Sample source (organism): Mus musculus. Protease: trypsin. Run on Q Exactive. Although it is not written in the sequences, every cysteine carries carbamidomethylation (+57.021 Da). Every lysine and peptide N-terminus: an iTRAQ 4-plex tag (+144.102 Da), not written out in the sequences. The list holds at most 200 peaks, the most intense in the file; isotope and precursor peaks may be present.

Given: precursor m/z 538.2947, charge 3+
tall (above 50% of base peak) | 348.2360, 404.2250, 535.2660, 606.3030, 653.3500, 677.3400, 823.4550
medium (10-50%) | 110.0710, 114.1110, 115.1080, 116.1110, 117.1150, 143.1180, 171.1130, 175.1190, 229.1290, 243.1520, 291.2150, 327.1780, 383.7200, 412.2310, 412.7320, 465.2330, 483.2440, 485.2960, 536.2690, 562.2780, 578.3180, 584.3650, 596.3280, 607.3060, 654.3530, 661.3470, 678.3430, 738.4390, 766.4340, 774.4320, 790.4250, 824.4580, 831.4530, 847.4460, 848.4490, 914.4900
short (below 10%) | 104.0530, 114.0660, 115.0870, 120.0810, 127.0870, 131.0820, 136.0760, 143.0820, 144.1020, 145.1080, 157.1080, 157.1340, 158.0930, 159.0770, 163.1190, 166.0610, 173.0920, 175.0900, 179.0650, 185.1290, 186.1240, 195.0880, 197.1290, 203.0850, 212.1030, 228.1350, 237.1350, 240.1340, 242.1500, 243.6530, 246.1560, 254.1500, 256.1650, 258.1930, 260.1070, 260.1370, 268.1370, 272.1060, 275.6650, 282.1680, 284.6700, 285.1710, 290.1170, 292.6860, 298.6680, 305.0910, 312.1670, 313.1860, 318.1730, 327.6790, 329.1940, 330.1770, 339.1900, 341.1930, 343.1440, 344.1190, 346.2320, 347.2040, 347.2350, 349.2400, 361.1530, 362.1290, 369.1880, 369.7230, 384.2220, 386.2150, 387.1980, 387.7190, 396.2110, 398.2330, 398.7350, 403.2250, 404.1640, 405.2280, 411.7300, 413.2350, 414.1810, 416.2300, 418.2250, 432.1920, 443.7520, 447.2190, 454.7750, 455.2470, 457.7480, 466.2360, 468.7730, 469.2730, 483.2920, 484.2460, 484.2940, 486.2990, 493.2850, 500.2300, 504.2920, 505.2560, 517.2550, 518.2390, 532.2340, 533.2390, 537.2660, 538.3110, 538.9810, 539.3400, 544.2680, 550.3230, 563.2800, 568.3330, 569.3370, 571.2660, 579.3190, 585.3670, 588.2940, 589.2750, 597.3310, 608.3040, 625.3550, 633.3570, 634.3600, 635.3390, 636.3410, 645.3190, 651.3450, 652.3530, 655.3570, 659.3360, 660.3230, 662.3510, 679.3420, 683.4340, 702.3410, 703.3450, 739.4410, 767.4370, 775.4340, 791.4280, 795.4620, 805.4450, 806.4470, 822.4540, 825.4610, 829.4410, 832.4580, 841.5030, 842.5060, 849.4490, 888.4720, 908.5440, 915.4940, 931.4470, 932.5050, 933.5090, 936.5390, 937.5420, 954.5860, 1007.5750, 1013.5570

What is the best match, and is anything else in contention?
HGGSLGLGLAAMGTAR
Assignment confidence: 0.99

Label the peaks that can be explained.
  104.0530 imm M
  110.0710 imm H
  114.1110 reporter ion
  115.0870 AA-CO internal
  115.1080 reporter ion
  116.1110 reporter ion
  117.1150 reporter ion
  131.0820 GT-CO internal
  143.0820 AA internal
  143.1180 LG-CO internal
  145.1080 cleaved tag
  157.1080 y1-H2O
  157.1340 LA-CO internal
  158.0930 y1-NH3
  159.0770 GT internal
  171.1130 LG internal
  173.0920 TA internal
  175.0900 AM-CO internal
  175.1190 y1
  185.1290 LA internal
  203.0850 AM internal
  228.1350 GLG internal
  229.1290 y2-NH3
  242.1500 GLA internal
  246.1560 y2
  256.1650 LAA internal
  260.1070 AMG internal
  268.1370 y5++
  272.1060 MGT-H2O internal
  282.1680 b1
  290.1170 MGT internal
  298.6680 b5++
  313.1860 GLAA internal
  318.1730 b6-H2O++
  327.1780 b6++
  327.6790 b6++ isotope
  329.1940 y3-H2O
  330.1770 y3-NH3
  339.1900 b2
  347.2040 y3
  361.1530 AMGT internal
  383.7200 b7++
  384.2220 b7++ isotope
  386.2150 y4-H2O
  387.1980 y4-NH3
  396.2110 b3
  403.2250 b8-H2O++
  404.2250 y4
  405.2280 y4 isotope
  412.2310 b8++
  412.7320 b8++ isotope
  413.2350 b8++ 2nd isotope
  455.2470 a4
  465.2330 b4-H2O
  466.2360 b4-H2O isotope
  468.7730 b9++
  469.2730 b9++ isotope
  483.2440 b4
  484.2460 b4 isotope
  504.2920 b10++
  517.2550 y5-H2O
  518.2390 y5-NH3
  535.2660 y5
  536.2690 y5 isotope
  568.3330 a5
  569.3370 a5 isotope
  578.3180 b5-H2O
  579.3190 b5-H2O isotope
  588.2940 y6-H2O
  589.2750 y6-NH3
  596.3280 b5
  597.3310 b5 isotope
  606.3030 y6
  607.3060 y6 isotope
  608.3040 y6 2nd isotope
  625.3550 a6
  635.3390 b6-H2O
  636.3410 b6-H2O isotope
  653.3500 b6
  654.3530 b6 isotope
  655.3570 b6 2nd isotope
  659.3360 y7-H2O
  677.3400 y7
  678.3430 y7 isotope
  679.3420 y7 2nd isotope
  738.4390 a7
  739.4410 a7 isotope
  766.4340 b7
  767.4370 b7 isotope
  790.4250 y8
  791.4280 y8 isotope
  795.4620 a8
  805.4450 b8-H2O
  806.4470 b8-H2O isotope
  823.4550 b8
  824.4580 b8 isotope
  825.4610 b8 2nd isotope
  829.4410 y9-H2O
  847.4460 y9
  848.4490 y9 isotope
  849.4490 y9 2nd isotope
  908.5440 a9
  936.5390 b9
  937.5420 b9 isotope
  1007.5750 b10

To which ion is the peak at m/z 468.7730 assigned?
Ion: b9++. m/z: 468.7730. Corresponds to the first 9 residues (HGGSLGLGL), charge 2+.

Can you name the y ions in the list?
y1, y2, y3, y4, y5, y6, y7, y8 and y9.

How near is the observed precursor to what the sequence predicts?
m/z (calc) = 538.2952; error = -0.9 ppm.

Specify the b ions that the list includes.
b1, b2, b3, b4, b5, b6, b7, b8, b9 and b10.